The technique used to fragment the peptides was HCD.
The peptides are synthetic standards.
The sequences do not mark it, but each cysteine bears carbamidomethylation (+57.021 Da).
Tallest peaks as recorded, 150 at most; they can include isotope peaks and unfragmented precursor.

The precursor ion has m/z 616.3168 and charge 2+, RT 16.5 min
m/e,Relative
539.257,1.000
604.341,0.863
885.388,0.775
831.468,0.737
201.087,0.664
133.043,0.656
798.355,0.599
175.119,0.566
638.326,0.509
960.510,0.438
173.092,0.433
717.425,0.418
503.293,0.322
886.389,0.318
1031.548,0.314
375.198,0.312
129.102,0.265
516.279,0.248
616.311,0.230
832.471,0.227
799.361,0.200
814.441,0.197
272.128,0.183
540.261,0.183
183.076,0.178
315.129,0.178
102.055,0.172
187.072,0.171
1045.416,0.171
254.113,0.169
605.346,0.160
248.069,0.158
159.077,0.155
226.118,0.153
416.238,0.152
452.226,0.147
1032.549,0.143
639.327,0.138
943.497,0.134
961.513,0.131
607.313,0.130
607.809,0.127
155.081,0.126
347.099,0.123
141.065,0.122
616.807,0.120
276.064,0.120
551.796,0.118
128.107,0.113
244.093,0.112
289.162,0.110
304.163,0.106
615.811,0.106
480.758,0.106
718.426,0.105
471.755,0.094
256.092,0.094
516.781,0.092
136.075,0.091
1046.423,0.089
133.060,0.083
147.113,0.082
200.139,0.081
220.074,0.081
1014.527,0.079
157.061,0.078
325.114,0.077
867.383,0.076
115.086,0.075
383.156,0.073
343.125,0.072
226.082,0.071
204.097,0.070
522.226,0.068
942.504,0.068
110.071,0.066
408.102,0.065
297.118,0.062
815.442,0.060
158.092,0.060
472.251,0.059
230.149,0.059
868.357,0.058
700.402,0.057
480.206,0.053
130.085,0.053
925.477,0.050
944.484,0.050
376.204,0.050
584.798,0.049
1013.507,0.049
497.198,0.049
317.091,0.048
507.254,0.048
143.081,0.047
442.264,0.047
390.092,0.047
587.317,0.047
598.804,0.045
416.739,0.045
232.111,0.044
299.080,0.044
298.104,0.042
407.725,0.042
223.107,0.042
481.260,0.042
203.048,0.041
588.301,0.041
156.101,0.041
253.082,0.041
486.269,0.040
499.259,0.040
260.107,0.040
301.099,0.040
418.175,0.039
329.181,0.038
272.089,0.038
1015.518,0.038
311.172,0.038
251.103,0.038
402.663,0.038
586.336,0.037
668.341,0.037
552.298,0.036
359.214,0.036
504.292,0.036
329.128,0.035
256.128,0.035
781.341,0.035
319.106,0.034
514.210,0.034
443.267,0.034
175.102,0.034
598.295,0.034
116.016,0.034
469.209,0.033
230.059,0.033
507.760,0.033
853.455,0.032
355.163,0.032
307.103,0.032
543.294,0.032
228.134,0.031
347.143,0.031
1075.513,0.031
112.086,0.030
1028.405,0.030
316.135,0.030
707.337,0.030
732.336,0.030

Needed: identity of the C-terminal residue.
R = arginine.

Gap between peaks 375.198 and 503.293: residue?
Gap 128.095: lysine (K), residue mass 128.095.

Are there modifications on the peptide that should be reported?
No, none.

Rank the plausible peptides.
EAAENLTKAER - 99%

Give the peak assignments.
- y1+, 175.119
- y2+, 304.163
- y3+, 375.198
- y4+, 503.293
- y5+, 604.341
- y6+, 717.425
- y6++, 359.214
- y7+, 831.468
- y7++, 416.238
- y8+, 960.510
- y8++, 480.758
- y9+, 1031.548
- y9++, 516.279
- y10++, 551.796
- b2+, 201.087
- y1-NH3+, 158.092
- y4-NH3+, 486.269
- y5-H2O+, 586.336
- y5-NH3+, 587.317
- y6-NH3+, 700.402
- y7-NH3+, 814.441
- y7-NH3++, 407.725
- y8-H2O+, 942.504
- y8-H2O++, 471.755
- y9-NH3+, 1014.527
- b2-H2O+, 183.076
- b3-H2O+, 254.113
- b4-H2O+, 383.156
- b5-H2O+, 497.198
- a1+, 102.055
- a2+, 173.092
- parent-H2O++, 607.313
- internal AA-CO, 115.086
- internal AA, 143.081
- internal KA, 200.139
- internal EN-H2O, 226.082
- internal NL, 228.134
- internal TK, 230.149
- internal EN, 244.093
- internal AEN-H2O, 297.118
- internal NLT-H2O, 311.172
- internal AEN, 315.129
- internal NLT, 329.181
- imm(R-NH3), 112.086
- internal AEN 13C, 316.135
- y3+ 13C, 376.204
- y7++ 13C, 416.739
- y8++ 13C, 481.260
- y4+ 13C, 504.292
- y9++ 13C, 516.781
- y10++ 13C, 552.298
- y5+ 13C, 605.346
- parent-H2O++ 13C, 607.809
- y6+ 13C, 718.426
- y7-NH3+ 13C, 815.442
- y7+ 13C, 832.471
- y8+ 13C, 961.513
- y9+ 13C, 1032.549

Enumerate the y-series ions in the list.
y1, y2, y3, y4, y5, y6, y7, y8, y9 and y10.

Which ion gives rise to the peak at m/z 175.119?
The ion y1+ accounts for m/z 175.119: the last residue (R), charge 1+.

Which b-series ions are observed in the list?
b2.